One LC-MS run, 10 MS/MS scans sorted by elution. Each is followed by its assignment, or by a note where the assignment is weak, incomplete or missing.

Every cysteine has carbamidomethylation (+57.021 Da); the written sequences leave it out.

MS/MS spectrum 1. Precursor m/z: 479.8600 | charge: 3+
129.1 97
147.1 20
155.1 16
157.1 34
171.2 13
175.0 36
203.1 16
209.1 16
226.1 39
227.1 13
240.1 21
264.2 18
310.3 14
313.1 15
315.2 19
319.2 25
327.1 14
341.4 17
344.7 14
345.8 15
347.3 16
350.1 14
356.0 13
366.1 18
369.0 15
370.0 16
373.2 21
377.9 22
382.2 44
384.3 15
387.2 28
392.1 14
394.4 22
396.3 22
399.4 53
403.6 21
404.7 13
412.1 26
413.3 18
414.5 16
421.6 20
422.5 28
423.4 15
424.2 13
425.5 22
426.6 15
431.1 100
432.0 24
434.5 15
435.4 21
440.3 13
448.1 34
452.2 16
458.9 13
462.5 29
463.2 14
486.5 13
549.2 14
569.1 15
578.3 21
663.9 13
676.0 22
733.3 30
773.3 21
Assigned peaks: 175.0 y1 | 319.2 y3 | 448.1 y4 | 549.2 y5 | 676.0 y11++ | 203.1 b2 | 350.1 b3 | 157.1 y1-H2O | 396.3 b7-H3PO4++ | 431.1 y8-H3PO4++ or y4-NH3
Plausible peptides:
1) SDFEKS(+79.97)DTEGSR (confidence 85%)
2) SDFEKSDT(+79.97)EGSR (confidence 10%)
The fragments leave the site open.

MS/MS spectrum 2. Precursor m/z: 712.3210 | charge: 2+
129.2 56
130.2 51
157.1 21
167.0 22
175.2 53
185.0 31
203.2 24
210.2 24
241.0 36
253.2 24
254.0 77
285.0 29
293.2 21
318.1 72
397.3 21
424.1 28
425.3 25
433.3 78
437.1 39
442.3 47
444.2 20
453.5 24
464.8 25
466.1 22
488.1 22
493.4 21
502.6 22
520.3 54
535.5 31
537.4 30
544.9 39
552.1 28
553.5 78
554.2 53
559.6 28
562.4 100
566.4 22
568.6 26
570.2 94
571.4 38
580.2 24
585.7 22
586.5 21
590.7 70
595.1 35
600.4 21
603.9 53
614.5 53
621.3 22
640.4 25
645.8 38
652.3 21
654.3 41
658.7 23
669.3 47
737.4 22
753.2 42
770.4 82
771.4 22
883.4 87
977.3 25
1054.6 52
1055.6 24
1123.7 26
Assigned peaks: 318.1 y3 | 433.3 y4 | 570.2 y5 | 669.3 y6 | 770.4 y7 | 883.4 y8 | 442.3 y8++ | 1054.6 y10 | 203.2 b2 | 654.3 b6 | 652.3 y6-NH3 | 1123.7 y11-H3PO4 | 562.4 y11-H3PO4++ | 737.4 b7-H2O | 175.2 a2 | 771.4 y7 isotope | 1055.6 y10 isotope
Plausible peptides:
1) TTS(+79.97)GNLTVHDGNK (confidence 75%)
2) T(+79.97)TSGNLTVHDGNK (confidence 10%)
3) TT(+79.97)SGNLTVHDGNK (confidence 10%)
The fragments leave the site open.

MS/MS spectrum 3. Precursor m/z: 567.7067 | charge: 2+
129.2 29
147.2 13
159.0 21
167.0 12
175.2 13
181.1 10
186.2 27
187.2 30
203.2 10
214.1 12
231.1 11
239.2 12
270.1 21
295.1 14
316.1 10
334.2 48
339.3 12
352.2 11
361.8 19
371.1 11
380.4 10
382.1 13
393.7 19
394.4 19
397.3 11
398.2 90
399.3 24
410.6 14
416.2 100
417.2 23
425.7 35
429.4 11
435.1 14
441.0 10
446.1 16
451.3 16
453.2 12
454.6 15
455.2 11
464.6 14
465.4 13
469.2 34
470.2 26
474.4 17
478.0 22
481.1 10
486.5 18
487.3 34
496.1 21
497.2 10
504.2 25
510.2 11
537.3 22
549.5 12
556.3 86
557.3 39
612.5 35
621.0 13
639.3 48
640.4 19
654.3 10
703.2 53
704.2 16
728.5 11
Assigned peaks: 175.2 y1 | 416.2 y4 | 487.3 y5 | 654.3 y6 | 187.2 b2 | 334.2 b3 | 481.1 b4 | 556.3 y6-H3PO4 | 703.2 y7-H3PO4 | 425.7 y8-H3PO4++ | 316.1 b3-H2O | 159.0 a2 | 453.2 a4 | 417.2 y4 isotope | 557.3 y6-H3PO4 isotope | 704.2 y7-H3PO4 isotope
Plausible peptides:
1) DAM(+15.99)M(+15.99)S(+79.97)APGSR (confidence 95%)

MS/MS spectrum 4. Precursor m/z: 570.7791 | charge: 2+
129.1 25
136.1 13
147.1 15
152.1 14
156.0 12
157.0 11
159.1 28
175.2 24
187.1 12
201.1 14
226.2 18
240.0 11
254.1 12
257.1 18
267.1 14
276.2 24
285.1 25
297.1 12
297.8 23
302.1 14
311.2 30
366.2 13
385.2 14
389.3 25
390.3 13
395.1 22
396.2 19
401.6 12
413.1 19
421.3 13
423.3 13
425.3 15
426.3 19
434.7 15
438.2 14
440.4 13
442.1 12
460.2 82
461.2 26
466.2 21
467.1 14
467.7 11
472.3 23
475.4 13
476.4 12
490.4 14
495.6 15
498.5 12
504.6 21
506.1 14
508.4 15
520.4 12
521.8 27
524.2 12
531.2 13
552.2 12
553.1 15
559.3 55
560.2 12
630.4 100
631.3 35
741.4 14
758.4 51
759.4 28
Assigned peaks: 175.2 y1 | 276.2 y2 | 389.3 y3 | 460.2 y4 | 559.3 y5 | 630.4 y6 | 758.4 y7 | 285.1 b3-H3PO4 | 366.2 b3-NH3 | 413.1 b4-H3PO4 | 461.2 y4 isotope | 560.2 y5 isotope | 631.3 y6 isotope | 759.4 y7 isotope
Plausible peptides:
1) SS(+79.97)QQAVAITR (confidence 55%)
2) S(+79.97)SQQAVAITR (confidence 45%)
The fragments leave the site open.

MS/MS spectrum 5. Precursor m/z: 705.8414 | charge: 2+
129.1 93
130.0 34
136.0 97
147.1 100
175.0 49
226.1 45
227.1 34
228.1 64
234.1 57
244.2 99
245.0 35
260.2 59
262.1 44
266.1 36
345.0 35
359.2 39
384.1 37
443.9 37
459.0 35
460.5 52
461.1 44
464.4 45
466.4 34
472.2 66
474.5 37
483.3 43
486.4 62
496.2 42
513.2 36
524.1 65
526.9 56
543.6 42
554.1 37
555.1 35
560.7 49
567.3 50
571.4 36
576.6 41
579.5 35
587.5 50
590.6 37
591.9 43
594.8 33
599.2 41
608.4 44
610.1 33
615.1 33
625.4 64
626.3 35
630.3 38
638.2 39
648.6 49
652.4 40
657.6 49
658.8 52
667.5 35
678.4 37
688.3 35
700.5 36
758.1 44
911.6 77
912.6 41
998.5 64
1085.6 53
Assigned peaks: 147.1 y1 | 260.2 y2 | 359.2 y3 | 496.2 y4 | 911.6 y8 | 998.5 y9 | 1085.6 y10 | 688.3 b7 | 129.1 y1-H2O | 228.1 b3-H3PO4 | 912.6 y8 isotope
Plausible peptides:
1) S(+79.97)ASSSSTINHVLK (confidence 80%)
2) SAS(+79.97)SSSTINHVLK (confidence 15%)
The fragments leave the site open.

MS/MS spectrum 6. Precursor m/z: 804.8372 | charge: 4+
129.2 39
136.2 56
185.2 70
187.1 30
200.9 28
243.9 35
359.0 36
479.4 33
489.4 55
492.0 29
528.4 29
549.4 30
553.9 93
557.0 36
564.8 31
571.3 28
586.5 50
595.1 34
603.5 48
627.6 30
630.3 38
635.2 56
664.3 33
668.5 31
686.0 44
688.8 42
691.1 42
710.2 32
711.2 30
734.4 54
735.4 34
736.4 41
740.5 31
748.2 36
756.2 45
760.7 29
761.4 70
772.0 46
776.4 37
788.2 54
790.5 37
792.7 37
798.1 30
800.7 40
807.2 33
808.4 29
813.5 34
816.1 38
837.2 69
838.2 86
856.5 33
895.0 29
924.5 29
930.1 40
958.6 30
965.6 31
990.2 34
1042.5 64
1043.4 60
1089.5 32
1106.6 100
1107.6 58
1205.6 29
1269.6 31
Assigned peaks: 734.4 y6 | 1106.6 y9 | 1269.6 y10 | 808.4 y14++ | 837.2 y15++ | 930.1 y17++ | 965.6 y18++ | 129.2 y1-H2O | 200.9 b2-H3PO4 | 800.7 p-H2O++++ | 136.2 Y immonium | 1107.6 y9 isotope
Plausible peptides:
1) MS(+79.97)DEEHTFETADAGSSATYPM(+15.99)QCSALRK (confidence 65%)
2) MSDEEHT(+79.97)FETADAGSSATYPM(+15.99)QCSALRK (confidence 15%)
3) MSDEEHTFET(+79.97)ADAGSSATYPM(+15.99)QCSALRK (confidence 10%)
The fragments leave the site open.

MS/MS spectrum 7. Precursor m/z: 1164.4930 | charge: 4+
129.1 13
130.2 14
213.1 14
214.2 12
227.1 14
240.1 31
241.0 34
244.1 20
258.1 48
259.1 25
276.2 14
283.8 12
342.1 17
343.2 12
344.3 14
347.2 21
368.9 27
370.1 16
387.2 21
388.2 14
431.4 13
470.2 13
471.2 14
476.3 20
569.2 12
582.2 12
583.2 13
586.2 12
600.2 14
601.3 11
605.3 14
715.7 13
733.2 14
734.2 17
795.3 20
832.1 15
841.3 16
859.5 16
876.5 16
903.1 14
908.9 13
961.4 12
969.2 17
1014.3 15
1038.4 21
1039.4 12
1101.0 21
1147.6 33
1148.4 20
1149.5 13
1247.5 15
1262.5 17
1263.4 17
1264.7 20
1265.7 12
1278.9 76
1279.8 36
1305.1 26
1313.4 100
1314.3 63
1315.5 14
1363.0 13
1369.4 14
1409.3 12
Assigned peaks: 276.2 y2 | 347.2 y3 | 476.3 y4 | 605.3 y5 | 733.2 y6 | 961.4 y8 | 1147.6 y10 | 1262.5 y11 | 1101.0 y19++ | 471.2 b4 | 600.2 b5 | 859.5 b8 | 129.1 y1-H2O | 130.2 y1-NH3 | 258.1 y2-H2O | 1264.7 y22-H3PO4++ | 583.2 b5-NH3 | 841.3 b8-H2O | 1313.4 y22++ or y23-H3PO4++ | 1148.4 y10 isotope
Plausible peptides:
1) VNEQETSAQEQEEETAEPS(+79.97)EENEDRVPEVDGEEVQEEAEK (confidence 50%)
2) VNEQETS(+79.97)AQEQEEETAEPSEENEDRVPEVDGEEVQEEAEK (confidence 15%)
3) VNEQETSAQEQEEET(+79.97)AEPSEENEDRVPEVDGEEVQEEAEK (confidence 15%)
4) VNEQET(+79.97)SAQEQEEETAEPSEENEDRVPEVDGEEVQEEAEK (confidence 5%)
The fragments leave the site open.

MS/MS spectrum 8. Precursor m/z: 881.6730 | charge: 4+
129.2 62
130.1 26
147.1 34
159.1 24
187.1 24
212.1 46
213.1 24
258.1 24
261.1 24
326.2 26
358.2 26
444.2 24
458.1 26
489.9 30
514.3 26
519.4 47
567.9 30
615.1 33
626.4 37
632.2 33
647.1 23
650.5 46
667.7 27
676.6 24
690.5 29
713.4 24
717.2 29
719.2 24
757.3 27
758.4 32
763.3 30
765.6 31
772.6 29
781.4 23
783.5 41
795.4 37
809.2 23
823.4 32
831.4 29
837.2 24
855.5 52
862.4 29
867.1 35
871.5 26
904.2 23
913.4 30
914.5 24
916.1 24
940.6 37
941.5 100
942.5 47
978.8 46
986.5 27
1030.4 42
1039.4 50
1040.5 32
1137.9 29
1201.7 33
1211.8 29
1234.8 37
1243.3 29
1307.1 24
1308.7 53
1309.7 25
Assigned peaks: 147.1 y1 | 261.1 y2 | 632.2 y6 | 795.4 y7 | 1308.7 y12 | 986.5 y18++ | 1030.4 y19++ | 1137.9 y21++ | 1243.3 y23++ | 159.1 b2 | 326.2 b3 | 855.5 b8 | 1039.4 b10 | 129.2 y1-H2O | 444.2 y4-H2O | 941.5 b10-H3PO4 | 942.5 b10-H3PO4 isotope | 1040.5 b10 isotope | 1309.7 y12 isotope
Plausible peptides:
1) ASS(+79.97)ASRTNLAPNNTSTSSLM(+15.99)KPESSLYLGNSNK (confidence 50%)
2) ASSAS(+79.97)RTNLAPNNTSTSSLM(+15.99)KPESSLYLGNSNK (confidence 30%)
3) AS(+79.97)SASRTNLAPNNTSTSSLM(+15.99)KPESSLYLGNSNK (confidence 10%)
4) ASSASRT(+79.97)NLAPNNTSTSSLM(+15.99)KPESSLYLGNSNK (confidence 5%)
The fragments leave the site open.

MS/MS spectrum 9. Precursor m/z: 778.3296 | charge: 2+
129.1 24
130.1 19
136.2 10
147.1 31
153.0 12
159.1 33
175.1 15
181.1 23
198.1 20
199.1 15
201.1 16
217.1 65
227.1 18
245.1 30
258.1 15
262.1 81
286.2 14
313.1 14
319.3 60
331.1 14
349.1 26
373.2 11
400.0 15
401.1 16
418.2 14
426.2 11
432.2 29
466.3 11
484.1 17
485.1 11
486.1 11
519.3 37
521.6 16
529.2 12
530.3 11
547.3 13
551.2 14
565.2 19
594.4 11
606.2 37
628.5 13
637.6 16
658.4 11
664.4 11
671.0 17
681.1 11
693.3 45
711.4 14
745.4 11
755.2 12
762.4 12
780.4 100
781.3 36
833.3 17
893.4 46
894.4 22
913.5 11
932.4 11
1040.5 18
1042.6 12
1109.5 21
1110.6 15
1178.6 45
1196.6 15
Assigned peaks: 147.1 y1 | 319.3 y3 | 432.2 y4 | 519.3 y5 | 606.2 y6 | 693.3 y7 | 780.4 y8 | 893.4 y9 | 1040.5 y10 | 349.1 b3 | 129.1 y1-H2O | 1109.5 y11-H3PO4 | 1196.6 y12-H3PO4 | 245.1 b2-NH3 | 331.1 b3-H2O | 418.2 b4-H3PO4 | 565.2 b5-H3PO4 | 262.1 y2 or b2 | 781.3 y8 isotope | 894.4 y9 isotope | 1110.6 y11-H3PO4 isotope
Plausible peptides:
1) M(+15.99)NSS(+79.97)FLSSSSIGDK (confidence 90%)
2) M(+15.99)NS(+79.97)SFLSSSSIGDK (confidence 10%)
The fragments leave the site open.

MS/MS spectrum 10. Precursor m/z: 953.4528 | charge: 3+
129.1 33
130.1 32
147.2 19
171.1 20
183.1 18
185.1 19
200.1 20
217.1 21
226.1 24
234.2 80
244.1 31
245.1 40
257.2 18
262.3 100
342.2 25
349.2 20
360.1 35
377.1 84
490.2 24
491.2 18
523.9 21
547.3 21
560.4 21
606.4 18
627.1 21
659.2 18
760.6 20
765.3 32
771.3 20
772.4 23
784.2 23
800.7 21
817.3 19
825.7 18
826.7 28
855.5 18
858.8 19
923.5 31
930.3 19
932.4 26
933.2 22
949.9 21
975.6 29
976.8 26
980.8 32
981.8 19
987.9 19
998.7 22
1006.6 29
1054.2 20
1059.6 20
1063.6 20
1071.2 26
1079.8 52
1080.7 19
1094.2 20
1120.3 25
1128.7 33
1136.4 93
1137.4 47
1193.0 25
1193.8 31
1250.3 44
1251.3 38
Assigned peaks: 147.2 y1 | 817.3 y7 | 932.4 y8 | 765.3 y14++ | 923.5 y17++ | 980.8 y18++ | 1128.7 y20++ | 262.3 b2 | 377.1 b3 | 490.2 b4 | 1071.2 b19++ | 129.1 y1-H2O | 1079.8 y20-H3PO4++ | 1250.3 y23-H3PO4++ | 244.1 b2-H2O | 245.1 b2-NH3 | 772.4 b14-H3PO4++ | 234.2 a2 | 349.2 a3 | 360.1 b3-NH3 or y6++
Plausible peptides:
1) NFDIIS(+79.97)ENSNDVRGGLDDVSKNEIK (confidence 85%)
2) NFDIISENS(+79.97)NDVRGGLDDVSKNEIK (confidence 10%)
The fragments leave the site open.

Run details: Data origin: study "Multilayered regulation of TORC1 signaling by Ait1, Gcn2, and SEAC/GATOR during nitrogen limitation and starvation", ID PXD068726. Sampled organism(s): Saccharomyces cerevisiae. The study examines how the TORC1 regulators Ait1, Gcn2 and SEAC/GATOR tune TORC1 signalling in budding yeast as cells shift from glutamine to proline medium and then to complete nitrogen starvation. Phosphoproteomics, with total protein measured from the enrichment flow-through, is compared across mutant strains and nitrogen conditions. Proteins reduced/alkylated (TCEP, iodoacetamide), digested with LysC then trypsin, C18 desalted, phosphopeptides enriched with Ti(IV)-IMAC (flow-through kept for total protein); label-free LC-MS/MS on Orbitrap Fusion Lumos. Protease used: trypsin. Measured on Orbitrap Fusion Lumos. MS2 resolution: low (0.5 m/z tolerance).